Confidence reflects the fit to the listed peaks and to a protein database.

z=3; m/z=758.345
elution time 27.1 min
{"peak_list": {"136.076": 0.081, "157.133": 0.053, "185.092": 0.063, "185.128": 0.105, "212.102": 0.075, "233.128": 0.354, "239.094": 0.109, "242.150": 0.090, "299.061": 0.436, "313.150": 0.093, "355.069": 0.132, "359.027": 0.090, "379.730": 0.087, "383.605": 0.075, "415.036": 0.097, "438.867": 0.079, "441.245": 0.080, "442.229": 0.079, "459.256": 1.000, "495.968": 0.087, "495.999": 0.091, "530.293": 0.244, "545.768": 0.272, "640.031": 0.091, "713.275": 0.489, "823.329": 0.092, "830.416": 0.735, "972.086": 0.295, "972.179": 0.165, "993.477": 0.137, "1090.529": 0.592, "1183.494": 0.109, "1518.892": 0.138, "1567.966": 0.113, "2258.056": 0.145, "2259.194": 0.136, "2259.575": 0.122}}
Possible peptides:
1) LAGFTTSDM[Oxidation]QDPYGGWAPNTK (90%)
Chemical formula: C100H145N25O34S
Theoretical neutral mass: 2272.0106 Da
Matched intensity: 52%
Cleavages seen: 7 of 20
Protein: Aminoacyl-histidine dipeptidase (SS50377_15464, V6LIP5)
Species: Spironucleus salmonicida
Residues whose order the peaks leave open: L1-A2, F4-D11, G14-W16, P18-K21
Annotation: [(136.076, "Y immonium"), (157.133, "a_2"), (185.128, "b_2"), (212.102, "int PN"), (242.150, "b_3"), (313.150, "int PNT"), (441.245, "y_4-H2O"), (442.229, "y_4-NH3"), (459.256, "y_4"), (530.293, "y_5"), (545.768, "y_10²⁺"), (830.416, "y_8"), (993.477, "y_9"), (1090.529, "y_10"), (1183.494, "b_11")]

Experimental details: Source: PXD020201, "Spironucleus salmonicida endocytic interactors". The origin of the sample is Spironucleus salmonicida. The sample: extract: native anti-HA co-immunoprecipitation eluate. The peptides come from proteins digested with trypsin. Acquisition instrument: Orbitrap Fusion Lumos.